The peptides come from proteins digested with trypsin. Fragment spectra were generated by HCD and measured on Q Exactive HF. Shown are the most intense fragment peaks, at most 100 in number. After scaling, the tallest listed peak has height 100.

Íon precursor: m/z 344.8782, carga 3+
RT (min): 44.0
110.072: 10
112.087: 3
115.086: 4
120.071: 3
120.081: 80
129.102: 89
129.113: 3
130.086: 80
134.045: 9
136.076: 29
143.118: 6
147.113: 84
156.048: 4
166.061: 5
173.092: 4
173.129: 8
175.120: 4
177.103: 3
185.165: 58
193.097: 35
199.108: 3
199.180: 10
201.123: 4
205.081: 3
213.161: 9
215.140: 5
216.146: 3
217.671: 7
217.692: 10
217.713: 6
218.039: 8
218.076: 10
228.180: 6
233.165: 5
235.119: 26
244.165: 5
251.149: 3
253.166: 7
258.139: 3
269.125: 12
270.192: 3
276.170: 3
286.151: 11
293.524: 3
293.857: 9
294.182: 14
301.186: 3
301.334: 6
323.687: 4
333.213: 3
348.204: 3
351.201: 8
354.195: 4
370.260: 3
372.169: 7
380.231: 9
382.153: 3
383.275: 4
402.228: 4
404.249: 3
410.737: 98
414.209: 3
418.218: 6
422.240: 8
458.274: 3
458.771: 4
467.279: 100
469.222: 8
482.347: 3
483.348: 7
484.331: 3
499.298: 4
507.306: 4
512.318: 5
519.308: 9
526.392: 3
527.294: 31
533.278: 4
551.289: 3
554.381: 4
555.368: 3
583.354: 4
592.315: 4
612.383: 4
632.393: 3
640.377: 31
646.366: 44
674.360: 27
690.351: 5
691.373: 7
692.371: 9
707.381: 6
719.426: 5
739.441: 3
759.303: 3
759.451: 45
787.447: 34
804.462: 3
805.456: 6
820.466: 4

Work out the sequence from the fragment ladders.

Since the precursor at m/z 344.8782 has charge 3+, its neutral mass is 1031.613 Da.

y series read C-terminus first; origin at water plus a proton (19.018):
y1 147.113: +128.095 = K
y2 294.182: +147.069 = F
y3 351.201: +57.019 = G
y4 422.240: +71.039 = A
y5 551.289: +129.049 = E
y6 707.381: +156.092 = R
y7 820.466: +113.085 = L/I
Delta mass, final y ion to intact peptide (MH+): 212.15 = perhaps L/I + V (order unknown)

b ladder, read from the N-terminal end, beginning with a proton (1.007):
b2 213.161: +212.154 = perhaps L/I + V (order unknown)
b4 482.347: +269.186 = perhaps L/I + R (order unknown)
b 739.441: +257.094 = perhaps E + Q (order unknown)
From the last b ion to the whole peptide (MH+, less water): 275.17 = perhaps F + K (order unknown)

From these steps alone: [212.154]LREAGFK. Mass does not tell L from I, so L stands for either.

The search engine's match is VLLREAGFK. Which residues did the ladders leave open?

- VL: calculated 212.152, observed 212.154
Whole peptide: calculated 1031.613 Da, measured 1031.613.

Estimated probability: 99%
Peak labels:
112.087 → R-NH3 immonium
120.081 → F immonium
129.102 → y1-H2O+
129.113 → R immonium
130.086 → y1-NH3+
147.113 → y1+
185.165 → a2+
213.161 → b2+
233.165 → b4-NH3++
270.192 → internal LR
276.170 → y2-H2O+
286.151 → internal RE
294.182 → y2+
351.201 → y3+
354.195 → y6++
383.275 → internal LLR
402.228 → y7-NH3++
410.737 → y7++
414.209 → internal REAG
422.240 → y4+
458.274 → y8-H2O++
458.771 → y8-NH3++
467.279 → y8++
482.347 → b4+
512.318 → internal LLRE
533.278 → y5-H2O+
551.289 → y5+
690.351 → y6-NH3+
707.381 → y6+
739.441 → b7+
820.466 → y7+